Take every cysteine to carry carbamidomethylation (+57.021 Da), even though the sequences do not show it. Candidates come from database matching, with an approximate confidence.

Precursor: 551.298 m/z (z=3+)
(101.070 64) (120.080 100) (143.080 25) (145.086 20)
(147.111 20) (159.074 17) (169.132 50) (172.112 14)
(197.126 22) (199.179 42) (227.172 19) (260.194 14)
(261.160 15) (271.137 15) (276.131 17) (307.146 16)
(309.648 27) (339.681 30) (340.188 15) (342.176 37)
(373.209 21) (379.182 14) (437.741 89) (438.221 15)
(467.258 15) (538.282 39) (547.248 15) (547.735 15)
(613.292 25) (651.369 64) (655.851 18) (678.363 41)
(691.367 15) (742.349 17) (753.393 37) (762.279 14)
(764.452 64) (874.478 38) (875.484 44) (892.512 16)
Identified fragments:
- 147.111: y_1 +K
- 260.194: y_2 +L
- 538.282: y_4 +YD
- 651.369: y_5 +L
- 764.452: y_6 +L
- 892.512: y_7 +Q
- 655.851: y_11^2+
- 691.367: y_12^2+ +A
- 143.080: b_2 +AA
- 271.137: b_3 +Q
- 342.176: b_4 +A
- 613.292: b_7 +PSS
- 875.484: y_7-NH3
- 742.349: b_8-H2O
- 199.179: int. LL-CO
- 227.172: int. LL
- 276.131: int. FQ
- 547.248: int. PSSFQ
- 101.070: Imm-Q
- 120.080: Imm-F
Leading candidate: AAQAPSSFQLLYDLK
How sure: 90%
Modifications: none
Chemical formula: C76H118N18O23
Calculated mass: 1650.8617 Da
Intensity explained: 56%
Bond coverage: 10 of 14
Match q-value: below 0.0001
Protein match: C-1-tetrahydrofolate synthase, cytoplasmic (MTHFD1, P11586)
Protein positions: 805-819
Species: Homo sapiens
Measured neutral mass: 1650.872 Da

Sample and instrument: The sample derives from Homo sapiens. Peptides were produced with trypsin as the protease. Analysis was carried out on 6550 iFunnel Q-TOF LC/MS.